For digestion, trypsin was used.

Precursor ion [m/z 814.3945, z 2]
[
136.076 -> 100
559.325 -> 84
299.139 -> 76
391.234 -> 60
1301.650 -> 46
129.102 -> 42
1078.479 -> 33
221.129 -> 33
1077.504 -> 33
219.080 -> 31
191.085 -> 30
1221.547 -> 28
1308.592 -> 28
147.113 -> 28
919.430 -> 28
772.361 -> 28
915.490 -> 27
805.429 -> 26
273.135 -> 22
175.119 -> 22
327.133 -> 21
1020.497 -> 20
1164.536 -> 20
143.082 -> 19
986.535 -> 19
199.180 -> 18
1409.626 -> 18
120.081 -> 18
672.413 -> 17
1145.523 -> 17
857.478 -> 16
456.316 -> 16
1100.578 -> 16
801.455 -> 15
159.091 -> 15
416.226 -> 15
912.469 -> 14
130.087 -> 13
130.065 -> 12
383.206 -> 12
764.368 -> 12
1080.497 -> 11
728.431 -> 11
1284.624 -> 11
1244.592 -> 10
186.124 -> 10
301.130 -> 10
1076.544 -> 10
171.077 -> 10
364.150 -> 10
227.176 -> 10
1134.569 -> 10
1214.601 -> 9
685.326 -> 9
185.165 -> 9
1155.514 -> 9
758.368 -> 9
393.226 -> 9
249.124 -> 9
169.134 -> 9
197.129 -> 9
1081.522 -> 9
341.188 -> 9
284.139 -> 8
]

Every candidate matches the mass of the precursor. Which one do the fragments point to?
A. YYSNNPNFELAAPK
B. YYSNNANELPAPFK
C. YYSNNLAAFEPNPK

B; YYSNNANELPAPFK. Matching b and y ions: 6 for A, 11 for B and 6 for C.

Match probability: 0.99
Fragment ions:
imm(Y)	136.076
y(5)	559.325
a(2)	299.139
y(3)	391.234
y(12)	1301.650
y(1)-H2O	129.102
y(1)	147.113
y(8)	915.490
b(2)	327.133
y(9)	986.535
imm(F)	120.081
y(6)	672.413
y(10)	1100.578
y(7)	801.455
y(1)-NH3	130.087
y(12)-NH3	1284.624
y(11)	1214.601
Probably co-isolated: TFDENYESANPLVK (2+), giving b(2) 249.124, b(3) 364.150, y(4) 456.316, y(7) 728.431, y(8) 857.478